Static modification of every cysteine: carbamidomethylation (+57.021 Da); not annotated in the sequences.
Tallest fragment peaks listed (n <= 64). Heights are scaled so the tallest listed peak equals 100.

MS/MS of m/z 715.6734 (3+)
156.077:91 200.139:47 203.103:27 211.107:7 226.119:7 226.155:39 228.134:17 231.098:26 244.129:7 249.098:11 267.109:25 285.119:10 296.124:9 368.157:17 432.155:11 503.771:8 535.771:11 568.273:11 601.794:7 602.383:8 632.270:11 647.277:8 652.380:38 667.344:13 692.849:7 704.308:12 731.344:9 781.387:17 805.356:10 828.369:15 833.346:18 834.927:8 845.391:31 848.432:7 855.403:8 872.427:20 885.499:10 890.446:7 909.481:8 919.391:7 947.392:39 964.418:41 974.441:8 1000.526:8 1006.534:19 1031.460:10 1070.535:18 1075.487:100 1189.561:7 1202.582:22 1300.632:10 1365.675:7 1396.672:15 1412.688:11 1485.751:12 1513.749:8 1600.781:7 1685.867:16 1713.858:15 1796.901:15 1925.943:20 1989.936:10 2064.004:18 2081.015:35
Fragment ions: 156.08 y1+; 285.12 y2+; 432.16 y3+; 632.27 y5+; 731.34 y6+; 845.39 y7+; 1070.54 y9+; 535.77 y9++; 231.10 b2+; 704.31 b6+; 833.35 b7+; 947.39 b8+; 1075.49 b9+; 1300.63 b11+; 1513.75 b13+; 1600.78 b14+; 1713.86 b15+; 1989.94 b17+; 267.11 y2-H2O+; 368.16 y3-CH4SO+; 568.27 y5-CH4SO+; 667.34 y6-CH4SO+; 781.39 y7-CH4SO+; 828.37 y7-NH3+; 909.48 y8-CH4SO+; 1006.53 y9-CH4SO+; 503.77 y9-CH4SO++; 1396.67 b12-H2O+; 848.43 b15-H2O++; 1796.90 b16-CH4SO+; 1925.94 b17-CH4SO+; 203.10 a2+; 805.36 a7+; 919.39 a8+; 1485.75 a13+; 1685.87 a15+; 226.16 int(KP)
Proposed sequence: TEMARDENKPKNVSIM[Oxidation]EH
Estimated probability: 99%
PTMs: oxidation on M16
Formula: C87H145N27O32S2
Cleavages seen: 12 of 17
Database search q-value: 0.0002
Taxon: Caenorhabditis elegans
Precursor neutral mass: 2143.998 Da

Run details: The sample originates from Caenorhabditis elegans. Peptides were generated by digestion with chymotrypsin.